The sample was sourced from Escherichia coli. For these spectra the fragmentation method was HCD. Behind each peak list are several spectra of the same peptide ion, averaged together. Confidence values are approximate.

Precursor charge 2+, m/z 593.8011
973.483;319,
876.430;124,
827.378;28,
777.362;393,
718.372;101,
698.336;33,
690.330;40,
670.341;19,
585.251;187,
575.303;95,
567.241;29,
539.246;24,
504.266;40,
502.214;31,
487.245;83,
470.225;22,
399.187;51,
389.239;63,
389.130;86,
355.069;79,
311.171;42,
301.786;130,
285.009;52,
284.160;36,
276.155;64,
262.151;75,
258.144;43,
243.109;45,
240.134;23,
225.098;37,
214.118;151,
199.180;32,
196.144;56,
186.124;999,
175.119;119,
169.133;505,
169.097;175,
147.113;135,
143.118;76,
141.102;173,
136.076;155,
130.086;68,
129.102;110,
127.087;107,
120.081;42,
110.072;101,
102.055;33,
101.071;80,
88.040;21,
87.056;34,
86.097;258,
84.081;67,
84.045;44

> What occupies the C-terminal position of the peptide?
Lysine [K].

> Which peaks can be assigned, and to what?
186.124: a2+
777.362: y7+
973.483: y9+
86.097: L/I immonium
585.251: int(PVSDAD)
214.118: b2+
147.113: y1+
876.430: y8+
129.102: y1-H2O+
575.303: y5+
389.130: int(SDAD)
487.245: y9++
130.086: y1-NH3+
84.081: K-NH3 immonium
276.155: y2+
389.239: y3+
399.187: int(PVSD)
84.045: E-H2O immonium
258.144: y2-H2O+
311.171: b3+
504.266: y4+
690.330: y6+
284.160: int(PVS)
87.056: a1+
102.055: E immonium
470.225: int(PVSDA)
88.040: D immonium

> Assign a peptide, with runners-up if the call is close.
NVPVSDADIEK [confident, 99%]

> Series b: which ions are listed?
b2 and b3.